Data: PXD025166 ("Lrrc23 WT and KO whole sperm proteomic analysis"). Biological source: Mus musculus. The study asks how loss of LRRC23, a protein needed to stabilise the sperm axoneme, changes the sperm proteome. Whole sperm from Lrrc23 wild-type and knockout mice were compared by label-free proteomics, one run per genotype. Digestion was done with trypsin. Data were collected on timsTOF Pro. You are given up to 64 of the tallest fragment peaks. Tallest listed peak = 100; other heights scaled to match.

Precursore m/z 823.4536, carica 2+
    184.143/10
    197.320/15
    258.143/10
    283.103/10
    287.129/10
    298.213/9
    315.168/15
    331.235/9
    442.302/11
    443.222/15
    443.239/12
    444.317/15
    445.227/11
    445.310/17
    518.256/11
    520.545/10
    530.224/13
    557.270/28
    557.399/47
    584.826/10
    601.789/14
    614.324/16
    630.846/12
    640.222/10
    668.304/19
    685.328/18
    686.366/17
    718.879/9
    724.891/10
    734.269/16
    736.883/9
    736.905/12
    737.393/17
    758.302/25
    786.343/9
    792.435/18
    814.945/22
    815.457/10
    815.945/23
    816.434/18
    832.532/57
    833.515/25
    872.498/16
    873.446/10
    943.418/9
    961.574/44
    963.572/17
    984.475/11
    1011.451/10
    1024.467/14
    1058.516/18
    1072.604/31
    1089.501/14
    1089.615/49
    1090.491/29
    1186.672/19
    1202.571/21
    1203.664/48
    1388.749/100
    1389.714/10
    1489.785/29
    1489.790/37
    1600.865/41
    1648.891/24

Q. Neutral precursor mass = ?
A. The m/z less the proton mass (1.00728), all multiplied by 2, is 1644.893 Da.

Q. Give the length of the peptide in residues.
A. It has 14 residues.

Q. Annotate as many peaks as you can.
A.
b2	258.143
internal LLA	298.213
b3	315.168
y3	331.235
b4	443.222
y4	444.317
internal EQFL	518.256
b5	557.270
y5	557.399
b6-NH3	668.304
b6	685.328
y12-NH3^2	686.366
y13-NH3^2	736.883
parent-NH3^2	814.945
y7	832.532
y8	961.574
y9-NH3	1072.604
b9	1089.501
y9	1089.615
b10	1202.571
y10	1203.664
y12	1388.749
y13	1489.790

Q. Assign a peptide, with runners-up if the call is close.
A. [Carbamidomethyl]-VTGQNQEQFLLLAK (0.85)

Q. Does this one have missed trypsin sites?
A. None present.

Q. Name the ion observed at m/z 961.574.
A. Ion y8 is the peak at m/z 961.574: the last 8 residues (EQFLLLAK), charge 1+.

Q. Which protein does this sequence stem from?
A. COP9 signalosome complex subunit 7a (Cops7a, Q9CZ04), residues 7 to 20.